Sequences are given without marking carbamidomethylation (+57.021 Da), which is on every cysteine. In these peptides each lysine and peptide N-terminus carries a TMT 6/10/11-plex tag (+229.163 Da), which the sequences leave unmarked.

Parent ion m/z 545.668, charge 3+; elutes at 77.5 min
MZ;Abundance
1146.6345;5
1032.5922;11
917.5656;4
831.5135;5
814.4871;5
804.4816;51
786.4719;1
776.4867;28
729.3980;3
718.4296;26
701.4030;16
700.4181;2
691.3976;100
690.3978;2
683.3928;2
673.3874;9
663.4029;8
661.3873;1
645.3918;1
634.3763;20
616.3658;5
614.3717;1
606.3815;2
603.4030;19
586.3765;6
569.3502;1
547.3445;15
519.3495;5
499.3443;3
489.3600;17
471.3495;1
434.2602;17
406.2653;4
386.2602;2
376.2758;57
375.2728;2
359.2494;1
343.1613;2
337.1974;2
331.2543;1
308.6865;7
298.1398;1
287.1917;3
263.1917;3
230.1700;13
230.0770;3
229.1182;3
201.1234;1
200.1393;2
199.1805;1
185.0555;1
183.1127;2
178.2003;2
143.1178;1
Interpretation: GFLSGLLDNIK - confident
PTMs: only the fixed ones | Monoisotopic mass: 1633.9809 Da | Intensity explained: 92% | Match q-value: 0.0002 | Species: Mus musculus | Measured neutral mass: 1633.982 Da | Order taken from the database: none
Peak assignments:
ion	m/z
b5	691.3976
y1	376.2758
b6	804.4816
a6	776.4867
y4	718.4296
b4	634.3763
y3	603.4030
b2	434.2602
y2	489.3600
y4-NH3	701.4030
b3	547.3445
intact tag	230.1700
b8	1032.5922
b5-H2O	673.3874
a5	663.4029
y3-NH3	586.3765
y5-NH3	814.4871
y5	831.5135
a3	519.3495
b4-H2O	616.3658
b9	1146.6345
b7	917.5656
a2	406.2653
b1	287.1917
LD internal	229.1182
DN internal	230.0770
a4	606.3815
LDN internal	343.1613
y4-H2O	700.4181
LS-H2O internal	183.1127
LS internal	201.1234
y2-H2O	471.3495
y1-NH3	359.2494
b6-H2O	786.4719

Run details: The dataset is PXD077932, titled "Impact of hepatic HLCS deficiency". Taxonomy: Mus musculus. Protease for the digest: trypsin. Spectra were recorded on Orbitrap Fusion Lumos using HCD fragmentation.